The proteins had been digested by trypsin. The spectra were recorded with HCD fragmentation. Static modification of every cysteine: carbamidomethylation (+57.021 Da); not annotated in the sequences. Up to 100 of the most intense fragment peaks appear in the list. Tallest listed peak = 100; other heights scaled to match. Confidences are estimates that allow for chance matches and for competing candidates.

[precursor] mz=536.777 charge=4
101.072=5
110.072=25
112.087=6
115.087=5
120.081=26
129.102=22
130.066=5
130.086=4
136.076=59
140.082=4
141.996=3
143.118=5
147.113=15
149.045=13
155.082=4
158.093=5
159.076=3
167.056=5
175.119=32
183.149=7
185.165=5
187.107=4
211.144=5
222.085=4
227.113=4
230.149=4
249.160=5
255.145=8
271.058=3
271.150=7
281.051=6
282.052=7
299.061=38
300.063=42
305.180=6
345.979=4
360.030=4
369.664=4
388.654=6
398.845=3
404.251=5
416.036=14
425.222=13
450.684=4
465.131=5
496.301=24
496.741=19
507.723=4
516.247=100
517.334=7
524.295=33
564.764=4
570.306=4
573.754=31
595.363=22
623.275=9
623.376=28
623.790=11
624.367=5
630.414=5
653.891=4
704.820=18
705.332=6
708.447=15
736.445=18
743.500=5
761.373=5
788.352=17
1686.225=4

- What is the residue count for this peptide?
  Its length is 18 residues.

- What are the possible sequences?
  RNPGVVIYVN[+0.9840]SRPCCVPR - 99%

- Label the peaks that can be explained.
  y(8)^2 516.247
Y immonium 136.076
b(5) 524.295
y(1) 175.119
y(9)^2 573.754
a(5) 496.301
b(7) 736.445
y(11)^2 704.820
y(6) 788.352
a(7) 708.447
b(4) 425.222
y(2)-NH3 255.145
b(2) 271.150
R-NH3 immonium 112.087
y(12)^2 761.373
y(1)-NH3 158.093
y(9)-H2O^2 564.764
int PG 155.082

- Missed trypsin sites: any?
  The number of missed sites is 1: after R1.

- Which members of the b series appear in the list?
  b2, b4, b5 and b7.

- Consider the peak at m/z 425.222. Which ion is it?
  That peak, m/z 425.222, is b(4): the first 4 residues (RNPG), charge 1+.

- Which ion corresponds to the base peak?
  The peak at m/z 516.247 belongs to y(8)^2, i.e. the last 8 residues (SRPCCVPR), charge 2+.